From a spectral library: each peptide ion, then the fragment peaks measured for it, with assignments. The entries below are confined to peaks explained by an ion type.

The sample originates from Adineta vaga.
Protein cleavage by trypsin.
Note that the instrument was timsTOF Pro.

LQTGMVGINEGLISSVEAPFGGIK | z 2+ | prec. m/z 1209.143
(374.242 15) (y4) | (400.223 9) (b4) | (531.261 20) (b5) | (618.362 100) (y6) | (630.328 58) (b6) | (687.351 14) (b7) | (689.398 33) (y7) | (782.427 9) (b8-18) | (800.430 50) (b8) | (818.439 24) (y8) |
(914.482 11) (b9) | (917.511 19) (y9) | (1043.526 14) (b10) | (1088.572 14) (y22^2) | (1089.070 34) (y22^2 13C) | (1091.571 47) (y11) | (1200.138 11) (prec-18^2) | (1200.637 34) (prec-17^2) | (1204.655 26) (y12) | (1213.633 18) (b12) |
(1326.724 12) (b13)
Confidence: 99%